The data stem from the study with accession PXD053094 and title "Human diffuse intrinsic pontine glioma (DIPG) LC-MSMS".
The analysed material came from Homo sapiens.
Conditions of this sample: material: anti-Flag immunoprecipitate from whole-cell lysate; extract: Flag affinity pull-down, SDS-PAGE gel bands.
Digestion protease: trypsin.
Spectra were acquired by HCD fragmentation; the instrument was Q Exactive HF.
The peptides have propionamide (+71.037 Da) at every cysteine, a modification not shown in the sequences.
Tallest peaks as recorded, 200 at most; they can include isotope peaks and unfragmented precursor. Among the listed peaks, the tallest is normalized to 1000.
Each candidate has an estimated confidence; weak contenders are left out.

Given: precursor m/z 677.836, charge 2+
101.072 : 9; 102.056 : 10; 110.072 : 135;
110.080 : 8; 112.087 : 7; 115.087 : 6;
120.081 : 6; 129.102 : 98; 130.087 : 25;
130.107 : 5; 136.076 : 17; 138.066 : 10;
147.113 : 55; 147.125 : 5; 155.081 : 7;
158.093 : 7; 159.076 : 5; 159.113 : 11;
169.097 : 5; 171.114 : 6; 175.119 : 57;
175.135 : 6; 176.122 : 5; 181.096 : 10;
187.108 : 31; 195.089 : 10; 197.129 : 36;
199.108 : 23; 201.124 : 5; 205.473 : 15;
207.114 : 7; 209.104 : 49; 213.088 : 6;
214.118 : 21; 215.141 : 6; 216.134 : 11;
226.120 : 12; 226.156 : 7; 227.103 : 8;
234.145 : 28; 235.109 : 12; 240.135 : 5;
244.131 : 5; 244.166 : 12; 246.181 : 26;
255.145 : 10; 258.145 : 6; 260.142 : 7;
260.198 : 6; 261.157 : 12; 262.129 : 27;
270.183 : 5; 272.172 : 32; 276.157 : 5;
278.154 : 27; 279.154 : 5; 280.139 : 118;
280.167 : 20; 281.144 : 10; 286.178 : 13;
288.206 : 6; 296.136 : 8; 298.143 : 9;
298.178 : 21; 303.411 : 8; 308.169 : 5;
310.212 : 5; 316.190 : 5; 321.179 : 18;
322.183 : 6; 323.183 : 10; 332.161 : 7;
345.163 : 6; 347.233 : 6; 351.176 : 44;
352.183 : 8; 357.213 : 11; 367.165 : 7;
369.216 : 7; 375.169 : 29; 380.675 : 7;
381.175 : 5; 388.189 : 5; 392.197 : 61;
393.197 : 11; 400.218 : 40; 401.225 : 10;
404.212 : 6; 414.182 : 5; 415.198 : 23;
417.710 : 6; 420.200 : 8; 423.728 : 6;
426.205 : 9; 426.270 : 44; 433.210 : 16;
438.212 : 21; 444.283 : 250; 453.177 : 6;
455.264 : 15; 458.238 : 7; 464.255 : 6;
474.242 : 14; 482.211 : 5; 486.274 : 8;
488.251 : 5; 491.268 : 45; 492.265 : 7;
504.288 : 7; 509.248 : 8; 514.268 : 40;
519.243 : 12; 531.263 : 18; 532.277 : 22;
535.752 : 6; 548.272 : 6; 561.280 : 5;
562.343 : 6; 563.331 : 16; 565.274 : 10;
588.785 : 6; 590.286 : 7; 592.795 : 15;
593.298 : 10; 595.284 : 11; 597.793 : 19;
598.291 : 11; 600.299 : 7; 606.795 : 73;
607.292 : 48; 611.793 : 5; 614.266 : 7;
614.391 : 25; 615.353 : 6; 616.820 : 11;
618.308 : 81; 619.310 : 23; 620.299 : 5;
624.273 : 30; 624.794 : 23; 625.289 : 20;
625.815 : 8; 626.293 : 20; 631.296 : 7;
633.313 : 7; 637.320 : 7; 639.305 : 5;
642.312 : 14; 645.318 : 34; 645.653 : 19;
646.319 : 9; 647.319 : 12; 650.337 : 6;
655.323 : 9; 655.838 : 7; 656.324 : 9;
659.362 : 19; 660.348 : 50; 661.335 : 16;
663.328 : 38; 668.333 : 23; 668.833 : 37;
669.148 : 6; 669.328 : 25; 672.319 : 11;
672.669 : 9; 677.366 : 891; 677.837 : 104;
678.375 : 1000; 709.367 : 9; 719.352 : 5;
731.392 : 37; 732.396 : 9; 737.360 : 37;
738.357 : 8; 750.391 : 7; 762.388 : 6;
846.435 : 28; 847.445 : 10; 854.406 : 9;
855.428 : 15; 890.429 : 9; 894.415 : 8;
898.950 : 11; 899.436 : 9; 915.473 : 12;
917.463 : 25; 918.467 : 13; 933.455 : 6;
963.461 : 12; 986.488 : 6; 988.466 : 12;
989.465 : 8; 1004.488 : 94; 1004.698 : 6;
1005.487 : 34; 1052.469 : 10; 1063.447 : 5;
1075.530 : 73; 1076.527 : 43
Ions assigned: 147.113 [y1], 234.145 [y2], 321.179 [y3], 618.308 [y6], 731.392 [y7], 846.435 [y8], 917.463 [y9], 1004.488 [y10], 1075.530 [y11], 606.795 [y12 2+], 642.312 [y13 2+], 280.139 [b3], 351.176 [b4], 438.212 [b5], 509.248 [b6], 624.273 [b7], 737.360 [b8], 417.710 [b9 2+], 963.461 [b10], 129.102 [y1-H2O], 130.087 [y1-NH3], 216.134 [y2-H2O], 600.299 [y6-H2O], 415.198 [y8-NH3 2+], 899.436 [y9-H2O], 986.488 [y10-H2O], 597.793 [y12-H2O 2+], 633.313 [y13-H2O 2+], 262.129 [b3-H2O], 420.200 [b5-H2O], 719.352 [b8-H2O], 115.087 [a2], 323.183 [a4], 709.367 [a8], 668.833 [p-H2O 2+], 677.837 [p 2+], 296.136 [internal HAS], 298.143 [internal PEA], 102.056 [imm(E)], 110.072 [imm(H)], 130.107 [y1-H2O 13C], 281.144 [b3 13C], 322.183 [y3 13C], 352.183 [b4 13C], 598.291 [y12-H2O 2+ 13C], 607.292 [y12 2+ 13C], 619.310 [y6 13C], 732.396 [y7 13C], 738.357 [b8 13C], 847.445 [y8 13C], 918.467 [y9 13C], 1005.487 [y10 13C], 1076.527 [y11 13C]
Sequence: AAHASADLPEASSK (prob. 99%)
Mods: none; Molecular formula: C56H91N17O22; Backbone bonds with an ion: 13 of 13; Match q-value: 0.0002; Protein: Protein PRRC2B (PRRC2B, Q5JSZ5); Position in protein: 1496-1509; Organism: Homo sapiens; Observed mass: 1353.657 Da